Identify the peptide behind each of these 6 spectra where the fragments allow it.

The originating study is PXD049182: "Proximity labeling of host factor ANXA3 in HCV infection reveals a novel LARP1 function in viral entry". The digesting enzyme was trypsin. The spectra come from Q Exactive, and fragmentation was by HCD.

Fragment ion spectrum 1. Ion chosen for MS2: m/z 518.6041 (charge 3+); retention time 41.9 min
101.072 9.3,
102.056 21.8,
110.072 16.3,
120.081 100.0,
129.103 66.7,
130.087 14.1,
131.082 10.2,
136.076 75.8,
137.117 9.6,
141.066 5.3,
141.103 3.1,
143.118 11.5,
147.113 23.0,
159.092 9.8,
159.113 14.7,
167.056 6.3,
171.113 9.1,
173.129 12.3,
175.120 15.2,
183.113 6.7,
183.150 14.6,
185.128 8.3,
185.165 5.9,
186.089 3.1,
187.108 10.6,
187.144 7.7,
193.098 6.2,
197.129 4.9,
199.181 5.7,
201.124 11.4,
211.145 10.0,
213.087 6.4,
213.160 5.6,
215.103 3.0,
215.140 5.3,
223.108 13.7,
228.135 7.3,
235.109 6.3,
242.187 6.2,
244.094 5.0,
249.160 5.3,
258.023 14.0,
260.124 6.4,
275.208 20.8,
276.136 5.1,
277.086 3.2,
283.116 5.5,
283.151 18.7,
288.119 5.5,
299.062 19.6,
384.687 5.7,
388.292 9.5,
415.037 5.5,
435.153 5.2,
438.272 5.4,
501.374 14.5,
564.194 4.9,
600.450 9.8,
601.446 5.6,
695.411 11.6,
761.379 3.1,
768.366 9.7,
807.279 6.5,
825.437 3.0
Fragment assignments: immonium E at 102.056, immonium F at 120.081, y1-H2O at 129.103, y1-NH3 at 130.087, a1 at 131.082, y1 at 147.113, a2 at 260.124, y2 at 275.208, b2 at 288.119, y3 at 388.292, b3 at 435.153, y4 at 501.374, b4 at 564.194, y5 at 600.450, b6 at 807.279
Top hit: (+57.02)-TEM(+15.99)ENEFVLIKK
Match confidence: likely
Close rivals: TE(+57.02)M(+15.99)ENEFVLIKK [long shot]

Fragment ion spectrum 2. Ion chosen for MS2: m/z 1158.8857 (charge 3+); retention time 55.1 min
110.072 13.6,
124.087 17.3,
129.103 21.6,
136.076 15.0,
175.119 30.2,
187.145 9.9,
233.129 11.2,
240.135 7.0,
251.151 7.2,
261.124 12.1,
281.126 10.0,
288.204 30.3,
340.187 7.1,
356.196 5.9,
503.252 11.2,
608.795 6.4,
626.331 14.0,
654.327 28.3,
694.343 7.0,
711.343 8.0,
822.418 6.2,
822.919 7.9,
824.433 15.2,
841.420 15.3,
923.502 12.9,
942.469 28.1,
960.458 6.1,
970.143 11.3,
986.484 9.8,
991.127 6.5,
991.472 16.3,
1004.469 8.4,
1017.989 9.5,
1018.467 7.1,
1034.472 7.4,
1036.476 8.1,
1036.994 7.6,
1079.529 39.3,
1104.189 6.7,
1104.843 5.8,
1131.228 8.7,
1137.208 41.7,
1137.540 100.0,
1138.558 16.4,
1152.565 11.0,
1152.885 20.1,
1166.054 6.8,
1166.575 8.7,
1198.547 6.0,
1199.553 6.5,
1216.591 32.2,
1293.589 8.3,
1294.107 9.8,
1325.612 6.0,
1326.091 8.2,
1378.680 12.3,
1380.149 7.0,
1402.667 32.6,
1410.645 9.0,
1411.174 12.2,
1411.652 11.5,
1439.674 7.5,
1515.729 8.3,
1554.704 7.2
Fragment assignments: immonium H at 110.072, immonium Y at 136.076, y1 at 175.119, a2 at 233.129, b2 at 261.124, y2 at 288.204, internal PIE at 340.187, b3-H2O at 356.196, b4 at 503.252, y9++ at 608.795, b11-NH3++ at 654.327, y5 at 694.343, b12-H2O++ at 711.343, y12++ at 822.418, y12++ M+1 at 822.919, y6 at 841.420, b8 at 923.502, y7 at 942.469, y14++ at 960.458, y15++ at 1017.989, b17++ at 1036.476, y8 at 1079.529, precursor-H2O+++ at 1152.565, precursor-NH3+++ at 1152.885, y9-NH3 at 1199.553, y9 at 1216.591, y21-H2O++ at 1380.149, y10 at 1402.667, b12 at 1439.674, y11 at 1515.729, b13 at 1554.704
Top hit: YPIEHGIITNWDDM(+15.99)EKIWHHTFYNELR via the M+1 peak
Match confidence: likely
Close rivals: YPIEHGIITN(+0.98)WDDM(+15.99)EKIWHHTFYNELR [long shot]

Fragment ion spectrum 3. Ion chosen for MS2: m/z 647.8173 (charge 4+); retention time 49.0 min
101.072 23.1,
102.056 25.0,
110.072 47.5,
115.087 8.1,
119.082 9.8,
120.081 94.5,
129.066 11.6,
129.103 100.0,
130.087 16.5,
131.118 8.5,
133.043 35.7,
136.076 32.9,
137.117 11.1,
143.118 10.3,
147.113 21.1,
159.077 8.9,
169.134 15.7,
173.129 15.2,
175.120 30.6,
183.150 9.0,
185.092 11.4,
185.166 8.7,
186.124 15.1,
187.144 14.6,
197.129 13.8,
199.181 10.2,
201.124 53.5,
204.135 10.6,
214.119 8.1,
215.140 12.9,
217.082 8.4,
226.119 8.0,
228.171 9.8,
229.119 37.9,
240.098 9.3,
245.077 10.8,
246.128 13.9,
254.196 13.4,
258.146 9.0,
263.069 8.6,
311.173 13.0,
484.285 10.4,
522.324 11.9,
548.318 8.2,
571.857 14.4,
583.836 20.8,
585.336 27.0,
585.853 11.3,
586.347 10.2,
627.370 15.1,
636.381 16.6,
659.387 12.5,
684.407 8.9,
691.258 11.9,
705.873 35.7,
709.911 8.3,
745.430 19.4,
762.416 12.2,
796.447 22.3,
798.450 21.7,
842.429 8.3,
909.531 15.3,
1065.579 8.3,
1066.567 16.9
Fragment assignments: immonium E at 102.056, immonium H at 110.072, immonium C(cam) at 133.043, y1 at 175.120, a2 at 201.124, b2 at 229.119, internal ASV at 258.146, y9++ at 548.318, y10++ at 583.836, y5 at 659.387, b6 at 691.258, y12++ at 705.873, y13++ at 762.416, y6 at 796.447, y14++ at 842.429, y7 at 909.531
Top hit: VEDM(+15.99)AELTC(+57.02)LN(+0.98)EASVLHNLKER
Match confidence: very likely

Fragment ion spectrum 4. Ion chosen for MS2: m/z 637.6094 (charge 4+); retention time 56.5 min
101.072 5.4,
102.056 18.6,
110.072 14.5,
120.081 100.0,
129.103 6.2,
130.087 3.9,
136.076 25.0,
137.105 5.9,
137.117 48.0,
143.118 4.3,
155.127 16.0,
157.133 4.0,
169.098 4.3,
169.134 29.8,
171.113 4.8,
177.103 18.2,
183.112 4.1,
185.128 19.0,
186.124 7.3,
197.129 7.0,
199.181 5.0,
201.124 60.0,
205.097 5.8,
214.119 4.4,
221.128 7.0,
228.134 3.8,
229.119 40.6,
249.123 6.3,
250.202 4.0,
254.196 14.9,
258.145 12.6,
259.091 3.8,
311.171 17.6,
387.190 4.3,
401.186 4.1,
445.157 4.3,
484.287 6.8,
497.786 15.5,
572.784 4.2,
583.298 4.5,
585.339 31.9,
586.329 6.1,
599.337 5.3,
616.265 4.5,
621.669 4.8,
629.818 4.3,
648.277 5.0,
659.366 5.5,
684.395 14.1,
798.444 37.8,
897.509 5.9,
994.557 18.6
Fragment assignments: immonium E at 102.056, immonium F at 120.081, y1-H2O at 137.117, y1 at 155.127, internal AP at 169.098, internal PV-CO at 169.134, internal VN-CO at 186.124, internal PV at 197.129, a2 at 201.124, internal VN at 214.119, internal TF-CO at 221.128, b2 at 229.119, internal TF at 249.123, internal LK(+8.01) at 250.202, y2 at 254.196, internal TGV at 258.145, internal PVN at 311.171, b4 at 387.190, internal PGM(+15.99)V at 401.186, y4 at 484.287, y9++ at 497.786, y5 at 585.339, b6 at 599.337, b13-H2O++ at 659.366, y6 at 684.395, y7 at 798.444, y8 at 897.509, y9 at 994.557
Top hit: VETGVLK(+8.01)PGM(+15.99)VVTFAPVNVTTEVK(+8.01)
Match confidence: very likely

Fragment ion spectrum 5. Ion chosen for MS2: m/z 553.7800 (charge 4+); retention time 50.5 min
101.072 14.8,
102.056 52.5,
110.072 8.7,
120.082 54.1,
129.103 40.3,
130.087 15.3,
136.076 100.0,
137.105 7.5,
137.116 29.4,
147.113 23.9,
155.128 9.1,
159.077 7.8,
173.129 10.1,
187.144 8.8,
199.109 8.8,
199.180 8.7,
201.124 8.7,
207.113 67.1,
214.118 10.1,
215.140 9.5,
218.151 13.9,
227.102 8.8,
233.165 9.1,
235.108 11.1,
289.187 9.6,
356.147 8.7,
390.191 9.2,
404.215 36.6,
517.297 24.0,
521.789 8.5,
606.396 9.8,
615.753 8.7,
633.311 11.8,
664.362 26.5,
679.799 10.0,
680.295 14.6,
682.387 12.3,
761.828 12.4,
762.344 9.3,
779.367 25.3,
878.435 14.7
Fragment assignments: immonium Q at 101.072, immonium E at 102.056, immonium H at 110.072, immonium F at 120.082, y1-H2O at 129.103, y1-NH3 at 130.087, y1 at 147.113, y2-NH3 at 201.124, y2 at 218.151, y3 at 289.187, b7++ at 390.191, y4 at 404.215, y5 at 517.297, y6 at 664.362, b7-NH3 at 762.344, b7 at 779.367, b8 at 878.435
Top hit: LGEHNIDVLEGNEQFIN(+0.98)AAK
Match confidence: very likely

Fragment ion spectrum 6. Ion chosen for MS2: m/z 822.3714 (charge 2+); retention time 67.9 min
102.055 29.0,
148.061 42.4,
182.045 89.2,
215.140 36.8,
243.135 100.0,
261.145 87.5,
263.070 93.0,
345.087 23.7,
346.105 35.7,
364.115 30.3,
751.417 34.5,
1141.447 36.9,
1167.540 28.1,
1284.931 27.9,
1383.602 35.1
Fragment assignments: immonium E at 102.055, y1 at 148.061, internal TL at 215.140, y2-H2O at 243.135, y2 at 261.145, b2 at 263.070, b3-H2O at 346.105, b3 at 364.115, y10 at 1167.540, b12 at 1383.602
Top hit: DM(+15.99)TLEGDDLILEIE with a sodium ion in place of a proton (+21.982 Da); the site is not settled
Match confidence: toss-up